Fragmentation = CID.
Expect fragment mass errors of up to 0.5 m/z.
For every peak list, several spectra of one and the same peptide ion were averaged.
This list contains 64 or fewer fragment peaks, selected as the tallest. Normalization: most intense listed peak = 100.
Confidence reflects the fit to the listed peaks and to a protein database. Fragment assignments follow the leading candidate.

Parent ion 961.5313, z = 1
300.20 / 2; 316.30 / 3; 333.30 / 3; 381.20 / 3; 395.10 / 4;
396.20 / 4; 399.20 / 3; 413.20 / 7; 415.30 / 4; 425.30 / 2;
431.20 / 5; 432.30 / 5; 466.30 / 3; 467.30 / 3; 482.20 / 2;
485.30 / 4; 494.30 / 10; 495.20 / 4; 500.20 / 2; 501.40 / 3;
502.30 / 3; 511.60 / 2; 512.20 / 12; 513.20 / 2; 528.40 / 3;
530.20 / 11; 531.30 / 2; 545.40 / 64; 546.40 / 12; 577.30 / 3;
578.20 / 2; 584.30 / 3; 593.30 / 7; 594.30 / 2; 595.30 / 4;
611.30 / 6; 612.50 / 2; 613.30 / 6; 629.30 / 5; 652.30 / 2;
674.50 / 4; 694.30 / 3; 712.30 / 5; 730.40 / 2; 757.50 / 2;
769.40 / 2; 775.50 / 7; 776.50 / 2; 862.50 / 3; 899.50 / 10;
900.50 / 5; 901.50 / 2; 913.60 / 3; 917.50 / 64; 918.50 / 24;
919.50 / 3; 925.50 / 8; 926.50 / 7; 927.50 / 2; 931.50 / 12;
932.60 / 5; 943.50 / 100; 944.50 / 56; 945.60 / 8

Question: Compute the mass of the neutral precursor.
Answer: Applying (m/z − 1.00728) × 1 yields 960.524 Da.

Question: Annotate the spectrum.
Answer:
ion	m/z
b5-H2O+	512.20
b5-H2O+ isotope	513.20
b5+	530.20
b5+ isotope	531.30
y5+	545.40
y5+ isotope	546.40
y7-H2O+	757.50
parent-H2O+	943.50

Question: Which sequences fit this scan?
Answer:
#1 VSTELVTGR [99%]